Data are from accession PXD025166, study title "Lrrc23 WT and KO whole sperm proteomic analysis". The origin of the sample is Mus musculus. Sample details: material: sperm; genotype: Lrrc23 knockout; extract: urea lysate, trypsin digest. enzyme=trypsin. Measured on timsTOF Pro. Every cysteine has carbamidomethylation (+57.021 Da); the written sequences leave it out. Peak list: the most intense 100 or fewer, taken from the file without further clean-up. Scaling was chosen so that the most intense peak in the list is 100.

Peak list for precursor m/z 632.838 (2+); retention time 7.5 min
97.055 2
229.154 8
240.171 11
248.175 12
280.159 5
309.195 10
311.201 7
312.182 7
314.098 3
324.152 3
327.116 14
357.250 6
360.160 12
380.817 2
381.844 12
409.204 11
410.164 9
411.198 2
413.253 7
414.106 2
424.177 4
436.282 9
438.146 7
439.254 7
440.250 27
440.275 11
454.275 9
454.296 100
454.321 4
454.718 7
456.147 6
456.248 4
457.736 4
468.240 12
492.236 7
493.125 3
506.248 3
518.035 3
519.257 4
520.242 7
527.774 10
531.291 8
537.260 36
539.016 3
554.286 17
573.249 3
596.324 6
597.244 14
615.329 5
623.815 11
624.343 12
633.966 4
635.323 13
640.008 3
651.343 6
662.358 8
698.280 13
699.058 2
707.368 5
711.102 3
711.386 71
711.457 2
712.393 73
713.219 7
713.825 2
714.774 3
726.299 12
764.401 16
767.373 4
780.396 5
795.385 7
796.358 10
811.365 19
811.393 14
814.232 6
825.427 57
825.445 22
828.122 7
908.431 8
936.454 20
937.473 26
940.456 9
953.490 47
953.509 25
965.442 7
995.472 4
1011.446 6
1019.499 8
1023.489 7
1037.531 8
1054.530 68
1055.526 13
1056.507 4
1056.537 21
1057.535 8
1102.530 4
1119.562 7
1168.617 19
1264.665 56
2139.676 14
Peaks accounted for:
454.30	y4
711.39	y6
1054.53	y9
825.43	y7
1264.67	p
953.49	y8
537.26	b5-NH3
440.25	b4
936.45	y8-NH3
811.37	b7
554.29	b5
1055.53	y9 M+1
527.77	y9++
908.43	b8
651.34	b6
357.25	y3
519.26	y9-NH3++
Likeliest peptide: PITQNPCPPLK
Reliability: firm, 99%
Elemental formula: C56H93N15O16S | Calculated monoisotopic mass: 1263.6645 Da | Share of listed intensity explained: 44% | Bonds covered: 7 of 10 | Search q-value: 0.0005 | Measured neutral mass: 1263.661 Da